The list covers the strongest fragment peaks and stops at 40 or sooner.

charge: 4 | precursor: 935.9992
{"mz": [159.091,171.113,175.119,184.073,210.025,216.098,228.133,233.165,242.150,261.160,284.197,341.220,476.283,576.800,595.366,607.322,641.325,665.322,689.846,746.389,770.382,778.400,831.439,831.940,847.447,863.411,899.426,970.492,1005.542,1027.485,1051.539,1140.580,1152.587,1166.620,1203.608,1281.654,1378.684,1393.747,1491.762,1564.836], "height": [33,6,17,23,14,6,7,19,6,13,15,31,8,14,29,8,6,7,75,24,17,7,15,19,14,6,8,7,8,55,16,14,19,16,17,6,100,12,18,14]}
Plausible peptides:
  LFAGLPHM[Oxidation]WLLNLGWNSLAVLPETGFHDLHGLR (fairly confident)
  LFAGLPHMWLLNLGW[Oxidation]NSLAVLPETGFHDLHGLR (doubtful)
The peaks do not settle the modification site.
Calculated mass: 3739.9450 Da; Error: +6.1 ppm; Bond coverage: 11 of 32; Order not shown by the fragments: L1-F2, A3-N12, L13-L18, A19-V20, G25-F26, H27-D28, L29-L32
Fragment annotation for the first candidate: Imm-W (159.091); GL internal (171.113); y1 (175.119); LN internal (228.133); a2 (233.165); AGL internal (242.150); b2 (261.160); LAV internal (284.197); LLN internal (341.220); y10(2+) (576.800); y5 (595.366); y11(2+) (641.325); y12(2+) (689.846); y13(2+) (746.389); y15(2+) (831.439); y15(2+) 13C (831.940); y7 (847.447); y9 (1051.539); y10 (1152.587); y21(2+) (1166.620); y12 (1378.684); y13 (1491.762)

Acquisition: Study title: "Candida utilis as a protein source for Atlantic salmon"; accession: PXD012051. This one is from Salmo salar. Sample conditions: material: blood plasma. The protein sample was treated with trypsin for digestion. The instrument used was Q Exactive.